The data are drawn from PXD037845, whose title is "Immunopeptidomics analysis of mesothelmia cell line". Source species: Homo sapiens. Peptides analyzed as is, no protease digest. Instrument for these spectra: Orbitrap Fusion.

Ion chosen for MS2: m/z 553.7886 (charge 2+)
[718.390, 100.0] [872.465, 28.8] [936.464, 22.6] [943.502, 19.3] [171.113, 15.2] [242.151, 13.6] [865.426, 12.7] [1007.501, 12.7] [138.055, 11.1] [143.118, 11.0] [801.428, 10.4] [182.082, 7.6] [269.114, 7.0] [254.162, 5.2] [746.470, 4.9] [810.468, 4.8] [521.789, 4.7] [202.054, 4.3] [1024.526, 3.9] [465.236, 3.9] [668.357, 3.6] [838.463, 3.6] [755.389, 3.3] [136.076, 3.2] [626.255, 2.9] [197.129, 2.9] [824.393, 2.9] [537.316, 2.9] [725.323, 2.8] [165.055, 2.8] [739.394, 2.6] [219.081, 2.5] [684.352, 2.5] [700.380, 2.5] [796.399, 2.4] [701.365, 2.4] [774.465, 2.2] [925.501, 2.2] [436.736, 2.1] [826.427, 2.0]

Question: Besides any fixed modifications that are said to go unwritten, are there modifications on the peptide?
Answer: Yes. The peptide carries the following: oxidation on M4.

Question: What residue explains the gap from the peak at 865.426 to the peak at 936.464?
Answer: Here the gap is 71.038, a match for alanine (A) with its residue mass of 71.037.

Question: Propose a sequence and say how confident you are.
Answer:
- VAAM[Oxidation]PRPVSY, probability 0.99

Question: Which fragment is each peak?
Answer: y6 = 718.390, y8-CH4SO = 872.465, y8 = 936.464, y9-CH4SO = 943.502, b2 = 171.113, b3 = 242.151, y7 = 865.426, y9 = 1007.501, a2 = 143.118, y7-CH4SO = 801.428, y1 = 182.082, y2 = 269.114, int PR = 254.162, a8 = 810.468, prec-CH4SO 2+ = 521.789, y4 = 465.236, b8 = 838.463, immonium Y = 136.076, int PV = 197.129, int PRPVS = 537.316, b7 = 739.394, int AM[Oxidation] = 219.081, y6-H2O = 700.380, y6-NH3 = 701.365, b8-CH4SO = 774.465, b9 = 925.501

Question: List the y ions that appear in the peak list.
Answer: y1, y2, y4, y6, y7, y8 and y9.

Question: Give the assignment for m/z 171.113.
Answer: The peak at m/z 171.113 is assigned to b2, which represents the first 2 residues (VA), charge 1+.